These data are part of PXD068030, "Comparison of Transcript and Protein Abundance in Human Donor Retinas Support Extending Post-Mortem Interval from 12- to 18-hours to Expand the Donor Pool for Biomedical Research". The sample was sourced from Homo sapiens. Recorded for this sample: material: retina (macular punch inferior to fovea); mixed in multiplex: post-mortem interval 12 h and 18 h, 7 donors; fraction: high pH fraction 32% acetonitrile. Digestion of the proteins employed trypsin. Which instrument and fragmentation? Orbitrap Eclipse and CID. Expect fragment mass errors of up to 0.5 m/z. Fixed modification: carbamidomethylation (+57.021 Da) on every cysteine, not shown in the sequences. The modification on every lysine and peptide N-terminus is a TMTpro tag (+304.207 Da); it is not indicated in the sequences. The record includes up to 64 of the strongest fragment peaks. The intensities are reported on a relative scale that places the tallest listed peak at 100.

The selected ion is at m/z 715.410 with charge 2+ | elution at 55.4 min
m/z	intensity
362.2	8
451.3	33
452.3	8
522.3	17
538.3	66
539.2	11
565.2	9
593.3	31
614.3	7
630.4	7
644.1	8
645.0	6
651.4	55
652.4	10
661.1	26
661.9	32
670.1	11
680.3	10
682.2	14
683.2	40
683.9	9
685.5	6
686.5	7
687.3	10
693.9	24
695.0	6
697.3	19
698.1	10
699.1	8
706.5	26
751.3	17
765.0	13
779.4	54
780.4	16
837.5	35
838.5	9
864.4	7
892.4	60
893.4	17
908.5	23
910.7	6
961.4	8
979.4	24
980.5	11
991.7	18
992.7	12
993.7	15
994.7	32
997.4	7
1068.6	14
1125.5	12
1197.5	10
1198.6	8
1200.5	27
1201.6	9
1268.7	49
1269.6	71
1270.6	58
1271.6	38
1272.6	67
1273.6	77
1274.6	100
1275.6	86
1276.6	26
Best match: GCAWLSK
Match probability: 99%
Mods: only the fixed ones; Monoisotopic mass: 1428.8045 Da; Matched intensity: 36%; Bond coverage: 6 of 6; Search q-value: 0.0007; Protein: Retinoschisin (RS1, O15537); Residues: 109-115; Species: Homo sapiens; Termini: one end was not made by the enzyme
Peak labels:
mz,ion
451.3,y1
538.3,y2
651.4,y3
837.5,y4
908.5,y5
1068.6,y6
362.2,b1
522.3,b2
593.3,b3
779.4,b4
892.4,b5
979.4,b6
961.4,b6-H2O
565.2,a3
751.3,a4
864.4,a5
706.5,precursor-H2O++
452.3,y1 13C
539.2,y2 13C
652.4,y3 13C
780.4,b4 13C
838.5,y4 13C
893.4,b5 13C
980.5,b6 13C